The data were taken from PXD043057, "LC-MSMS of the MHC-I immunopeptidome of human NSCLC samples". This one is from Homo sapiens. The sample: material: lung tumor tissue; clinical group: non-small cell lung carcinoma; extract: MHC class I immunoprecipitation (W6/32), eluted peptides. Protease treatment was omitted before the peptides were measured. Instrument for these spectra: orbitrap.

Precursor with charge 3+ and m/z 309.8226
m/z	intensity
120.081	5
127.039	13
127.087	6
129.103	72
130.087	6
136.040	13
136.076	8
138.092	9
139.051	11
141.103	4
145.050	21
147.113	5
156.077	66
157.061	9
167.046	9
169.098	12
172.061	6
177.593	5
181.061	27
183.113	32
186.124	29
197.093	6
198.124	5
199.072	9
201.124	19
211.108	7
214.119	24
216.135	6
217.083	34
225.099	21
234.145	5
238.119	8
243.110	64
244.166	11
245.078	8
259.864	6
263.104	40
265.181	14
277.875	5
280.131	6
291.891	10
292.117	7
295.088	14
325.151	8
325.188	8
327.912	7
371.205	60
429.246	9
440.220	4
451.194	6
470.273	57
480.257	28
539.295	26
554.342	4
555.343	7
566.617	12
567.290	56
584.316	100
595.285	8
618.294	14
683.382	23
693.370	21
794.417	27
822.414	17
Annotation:
156.077 → y1+
177.593 → y3-NH3++
186.124 → int(VN-CO)
198.124 → int(KS-H2O)
214.119 → int(VN)
216.135 → int(KS)
217.083 → a2+
225.099 → y2-H2O+
243.110 → y2+
245.078 → b2+
371.205 → y3+
429.246 → int(NVKS)
470.273 → y4+
567.290 → y5-NH3+
584.316 → y5+
683.382 → y6+
794.417 → y7-H2O+
Sequence: DEVNVKSH
Posterior probability: 99%
Close rivals: none in contention
Mods: none
Monoisotopic mass: 926.4458 Da
Precursor mass error: +0.2 ppm
Share of listed intensity explained: 49%
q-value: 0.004
Taxon: Homo sapiens
Order taken from the database: D1-E2